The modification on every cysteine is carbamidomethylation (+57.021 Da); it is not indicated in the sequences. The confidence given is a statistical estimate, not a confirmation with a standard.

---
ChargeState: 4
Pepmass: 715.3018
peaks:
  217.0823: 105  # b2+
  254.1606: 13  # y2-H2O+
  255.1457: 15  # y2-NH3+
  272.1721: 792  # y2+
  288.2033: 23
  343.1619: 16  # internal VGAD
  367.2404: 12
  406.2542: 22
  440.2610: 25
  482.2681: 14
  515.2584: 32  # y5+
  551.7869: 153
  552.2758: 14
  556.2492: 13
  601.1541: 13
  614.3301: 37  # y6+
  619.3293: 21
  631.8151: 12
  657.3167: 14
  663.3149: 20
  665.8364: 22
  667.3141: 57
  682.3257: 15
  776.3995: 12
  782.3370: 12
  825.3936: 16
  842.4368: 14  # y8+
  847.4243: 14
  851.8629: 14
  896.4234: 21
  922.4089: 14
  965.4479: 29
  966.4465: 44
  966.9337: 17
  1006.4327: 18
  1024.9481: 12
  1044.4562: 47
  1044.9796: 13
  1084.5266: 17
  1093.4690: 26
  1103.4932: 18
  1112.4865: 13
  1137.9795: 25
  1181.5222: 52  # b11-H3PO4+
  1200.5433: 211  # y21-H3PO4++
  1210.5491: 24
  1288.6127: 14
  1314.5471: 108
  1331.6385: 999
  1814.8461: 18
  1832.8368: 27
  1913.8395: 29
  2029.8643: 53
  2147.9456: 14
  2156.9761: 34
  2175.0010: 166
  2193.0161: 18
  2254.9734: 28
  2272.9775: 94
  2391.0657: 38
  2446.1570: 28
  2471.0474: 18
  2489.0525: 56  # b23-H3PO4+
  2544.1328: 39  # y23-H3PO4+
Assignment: SESGTDLREHS[+79.9663]PSES[+79.9663]EKEVVGADPR
Probability correct: 0.35
Other possibilities: SESGTDLREHS[+79.9663]PS[+79.9663]ESEKEVVGADPR 0.30; SESGT[+79.9663]DLREHSPSES[+79.9663]EKEVVGADPR 0.05; SESGT[+79.9663]DLREHSPS[+79.9663]ESEKEVVGADPR 0.05; something else 0.25

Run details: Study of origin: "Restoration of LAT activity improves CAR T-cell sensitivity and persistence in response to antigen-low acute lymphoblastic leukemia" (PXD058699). Biological source: Homo sapiens. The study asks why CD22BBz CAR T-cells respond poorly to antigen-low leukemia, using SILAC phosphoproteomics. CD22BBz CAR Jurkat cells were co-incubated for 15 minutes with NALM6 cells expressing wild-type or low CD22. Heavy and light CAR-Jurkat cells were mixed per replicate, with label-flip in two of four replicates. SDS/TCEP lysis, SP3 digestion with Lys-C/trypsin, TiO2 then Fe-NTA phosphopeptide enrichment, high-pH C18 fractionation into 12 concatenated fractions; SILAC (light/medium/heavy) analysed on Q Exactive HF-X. Proteins were cut into peptides with trypsin. Which instrument? Q Exactive HF-X. Fragment m/z values are singly charged equivalents where a charge could be assigned, and as recorded otherwise.